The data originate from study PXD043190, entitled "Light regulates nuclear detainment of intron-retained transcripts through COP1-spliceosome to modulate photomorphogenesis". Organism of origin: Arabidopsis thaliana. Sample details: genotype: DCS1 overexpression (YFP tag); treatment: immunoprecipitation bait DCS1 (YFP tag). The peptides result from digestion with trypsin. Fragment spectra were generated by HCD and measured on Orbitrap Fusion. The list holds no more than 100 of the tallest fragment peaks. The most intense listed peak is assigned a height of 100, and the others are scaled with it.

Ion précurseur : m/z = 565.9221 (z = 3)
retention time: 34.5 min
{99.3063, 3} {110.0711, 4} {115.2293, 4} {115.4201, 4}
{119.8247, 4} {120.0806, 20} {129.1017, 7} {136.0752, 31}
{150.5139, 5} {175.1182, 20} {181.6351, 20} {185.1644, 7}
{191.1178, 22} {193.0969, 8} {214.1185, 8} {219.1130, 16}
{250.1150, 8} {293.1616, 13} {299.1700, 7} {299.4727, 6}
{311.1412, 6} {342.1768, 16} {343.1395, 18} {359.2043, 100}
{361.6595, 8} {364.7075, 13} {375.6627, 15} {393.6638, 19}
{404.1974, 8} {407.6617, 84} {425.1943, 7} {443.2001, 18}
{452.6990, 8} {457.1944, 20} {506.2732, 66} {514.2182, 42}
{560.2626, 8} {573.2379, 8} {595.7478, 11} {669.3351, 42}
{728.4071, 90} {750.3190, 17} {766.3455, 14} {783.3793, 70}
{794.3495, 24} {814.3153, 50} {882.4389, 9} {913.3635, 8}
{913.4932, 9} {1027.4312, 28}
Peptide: M[Oxidation]HRDEEVNYFPSR (prob. 90%); or MH[Oxidation]RDEEVNYFPSR (prob. 5%)
PTMs: oxidation on M1
Precursor mass error: -1.6 ppm
Explained intensity: 64%
Bonds covered: 7 of 12
Observed mass: 1694.744 Da
Termini: one end was not made by the enzyme
Order taken from the database: M1-E5, P11-S12
Assignments for the leading candidate:
m/z 359.2043: y3
m/z 407.6617: b6(2+)
m/z 783.3793: y6
m/z 506.2732: y4
m/z 814.3153: b6
m/z 514.2182: b8(2+)
m/z 669.3351: y5
m/z 136.0752: Y immonium
m/z 1027.4312: b8
m/z 457.1944: b7(2+)
m/z 120.0806: F immonium
m/z 175.1182: y1
m/z 343.1395: b5(2+)
m/z 750.3190: b6-CH4SO
m/z 342.1768: y3-NH3
m/z 766.3455: y6-NH3
m/z 595.7478: b9(2+)
m/z 882.4389: y7
m/z 214.1185: internal VN
m/z 311.1412: internal YF
m/z 110.0711: H immonium